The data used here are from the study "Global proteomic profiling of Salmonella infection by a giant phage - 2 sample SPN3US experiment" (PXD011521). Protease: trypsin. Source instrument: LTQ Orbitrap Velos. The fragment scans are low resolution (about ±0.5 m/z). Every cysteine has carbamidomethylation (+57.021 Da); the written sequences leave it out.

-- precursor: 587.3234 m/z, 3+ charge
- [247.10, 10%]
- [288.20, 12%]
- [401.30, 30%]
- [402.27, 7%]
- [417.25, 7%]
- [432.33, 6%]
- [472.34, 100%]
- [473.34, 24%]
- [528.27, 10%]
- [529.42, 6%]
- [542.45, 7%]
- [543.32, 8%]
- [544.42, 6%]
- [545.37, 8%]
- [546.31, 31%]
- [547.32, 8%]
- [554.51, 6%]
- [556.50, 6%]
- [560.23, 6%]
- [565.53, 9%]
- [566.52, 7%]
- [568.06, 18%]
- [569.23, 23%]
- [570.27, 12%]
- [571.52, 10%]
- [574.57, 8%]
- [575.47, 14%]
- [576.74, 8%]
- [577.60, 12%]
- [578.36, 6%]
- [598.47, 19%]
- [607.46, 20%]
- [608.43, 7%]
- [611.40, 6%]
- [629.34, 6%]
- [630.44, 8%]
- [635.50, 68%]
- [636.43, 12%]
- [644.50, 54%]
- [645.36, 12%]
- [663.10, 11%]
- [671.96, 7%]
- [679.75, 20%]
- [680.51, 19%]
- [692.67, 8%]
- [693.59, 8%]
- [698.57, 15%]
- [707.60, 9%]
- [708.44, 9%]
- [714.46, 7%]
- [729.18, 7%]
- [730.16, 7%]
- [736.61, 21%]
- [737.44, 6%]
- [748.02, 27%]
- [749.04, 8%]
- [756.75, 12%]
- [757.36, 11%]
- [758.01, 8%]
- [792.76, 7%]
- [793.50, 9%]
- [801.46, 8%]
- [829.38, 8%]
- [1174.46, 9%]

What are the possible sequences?
  VM[Oxidation]ENLLLESADKLLR: good, 95%

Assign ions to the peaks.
{"y2": 288.20, "y3": 401.30, "y5": 644.50, "y11++": 635.50, "y13++": 757.36, "y14+++": 554.51, "b2": 247.10, "b7": 829.38, "b14++": 793.50, "b4-H2O": 472.34, "b11-H2O++": 607.46, "y3 13C": 402.27, "b4-H2O 13C": 473.34, "y5 13C": 645.36}

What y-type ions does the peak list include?
y2, y3, y5, y11, y13 and y14.

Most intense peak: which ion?
m/z 472.34 is identified as b4-H2O, representing the first 4 residues (VMEN), charge 1+ after loss of water.

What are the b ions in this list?
b2, b7 and b14.